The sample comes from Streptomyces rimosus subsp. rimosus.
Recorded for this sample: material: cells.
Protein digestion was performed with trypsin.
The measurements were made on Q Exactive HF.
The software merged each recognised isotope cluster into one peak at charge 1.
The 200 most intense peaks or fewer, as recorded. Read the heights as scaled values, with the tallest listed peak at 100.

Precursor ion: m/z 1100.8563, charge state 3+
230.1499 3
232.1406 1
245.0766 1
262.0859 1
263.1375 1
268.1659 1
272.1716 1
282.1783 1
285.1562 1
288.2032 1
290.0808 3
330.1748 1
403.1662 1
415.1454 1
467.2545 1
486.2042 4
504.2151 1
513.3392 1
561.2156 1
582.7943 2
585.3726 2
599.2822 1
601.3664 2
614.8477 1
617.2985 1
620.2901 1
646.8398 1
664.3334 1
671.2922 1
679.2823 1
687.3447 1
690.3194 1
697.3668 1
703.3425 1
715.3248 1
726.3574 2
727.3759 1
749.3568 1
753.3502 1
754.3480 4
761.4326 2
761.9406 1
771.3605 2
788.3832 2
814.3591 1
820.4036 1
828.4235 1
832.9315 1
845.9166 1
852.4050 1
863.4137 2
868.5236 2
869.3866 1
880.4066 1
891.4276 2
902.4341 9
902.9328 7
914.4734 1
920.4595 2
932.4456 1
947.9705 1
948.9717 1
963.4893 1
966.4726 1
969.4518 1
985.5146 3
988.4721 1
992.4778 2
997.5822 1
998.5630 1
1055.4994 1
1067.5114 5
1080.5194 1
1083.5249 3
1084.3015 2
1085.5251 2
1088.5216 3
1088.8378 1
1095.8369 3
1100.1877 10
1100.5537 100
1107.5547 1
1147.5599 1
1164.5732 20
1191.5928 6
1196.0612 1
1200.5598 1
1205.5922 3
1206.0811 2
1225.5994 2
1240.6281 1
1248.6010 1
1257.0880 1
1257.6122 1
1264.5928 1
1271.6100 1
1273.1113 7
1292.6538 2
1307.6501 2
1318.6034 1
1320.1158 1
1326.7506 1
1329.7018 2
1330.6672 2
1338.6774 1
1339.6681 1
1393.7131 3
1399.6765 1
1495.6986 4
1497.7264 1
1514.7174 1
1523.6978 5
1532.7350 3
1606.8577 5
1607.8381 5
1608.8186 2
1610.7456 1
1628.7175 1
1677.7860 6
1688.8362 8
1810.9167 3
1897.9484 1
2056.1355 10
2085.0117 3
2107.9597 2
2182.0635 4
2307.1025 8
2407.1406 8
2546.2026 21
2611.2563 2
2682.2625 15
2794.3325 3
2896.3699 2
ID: QTSDEKVEALDAGADDYVTKPFGM[+15.9949]DELLAR
Estimated confidence: 0.90
Runners-up: none found
PTMs: oxidation on M24 | Formula: C141H222N36O53S | Theoretical neutral mass: 3299.5504 Da | Mass error: -1.0 ppm | Explained intensity: 16% | Bond coverage: 12 of 29 | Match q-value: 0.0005 | From protein: KDP operon transcriptional regulatory protein KdpE (kdpE, A0ABY3YXN5) | Position in protein: 82-111 | Precursor neutral mass: 3299.547 Da | Order not shown by the fragments: Q1-E5, K6-V7, E8-A9, L10-D11, A12-D16, Y17-V18, M24-D25, E26-R30
Identified fragments: b4-NH3+ 415.1454; b5+ 561.2156; y10++ 582.7943; y5+ 601.3664; y11++ 646.8398; b6-H2O+ 671.2922; y12++ 697.3668; b7-NH3+ 771.3605; b7+ 788.3832; b16-H2O++ 814.3591; y14++ 828.4235; y7+ 863.4137; y8-H2O+ 902.4341; y8+ 920.4595; b9+ 988.4721; y9+ 1067.5114; b10-H2O+ 1083.5249; y10-NH3+ 1147.5599; y10+ 1164.5732; y23-NH3++ 1248.6010; y23++ 1257.0880; y11+ 1292.6538; y12+ 1393.7131; b16-NH3+ 1628.7175; y19+ 2085.0117